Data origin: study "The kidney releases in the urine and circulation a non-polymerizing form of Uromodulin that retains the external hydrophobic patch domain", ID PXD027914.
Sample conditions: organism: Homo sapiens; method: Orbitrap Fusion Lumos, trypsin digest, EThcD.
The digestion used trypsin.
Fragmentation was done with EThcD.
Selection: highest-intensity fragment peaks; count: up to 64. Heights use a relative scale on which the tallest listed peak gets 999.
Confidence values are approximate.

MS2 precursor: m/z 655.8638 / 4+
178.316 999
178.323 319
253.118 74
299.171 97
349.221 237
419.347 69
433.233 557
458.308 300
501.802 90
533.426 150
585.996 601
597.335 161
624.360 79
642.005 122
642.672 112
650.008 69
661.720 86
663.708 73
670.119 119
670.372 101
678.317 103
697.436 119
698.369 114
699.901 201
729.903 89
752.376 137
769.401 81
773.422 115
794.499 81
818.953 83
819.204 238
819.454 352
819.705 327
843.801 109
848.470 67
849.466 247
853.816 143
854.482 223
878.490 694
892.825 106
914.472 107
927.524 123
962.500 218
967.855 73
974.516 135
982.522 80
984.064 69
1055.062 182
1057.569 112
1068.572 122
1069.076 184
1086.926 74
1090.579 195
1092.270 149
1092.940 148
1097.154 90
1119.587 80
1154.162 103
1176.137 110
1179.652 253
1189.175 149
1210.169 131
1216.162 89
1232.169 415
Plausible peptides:
1. HC[Carbamidomethyl]DLLLLPLSDPLDHALPAAGLLR (50%)
2. HC[Carbamidomethyl]DLLLLPISDPLDHALPAAGLLR (50%)
Fragment matches (best match): y7^2 349.221 | b7^2 433.233 | y4 458.308 | z10^2 501.802 | y17^3 585.996 | b17^3 642.005 | y7 697.436 | y14^2 729.903 | b6 752.376 | c6 769.401 | y15^2 773.422 | z8 794.499 | y17^2 878.490 | c16^2 914.472 | c19^2 1055.062 | c20^2 1090.579 | z22^2 1154.162 | c10 1179.652 | c23^2 1232.169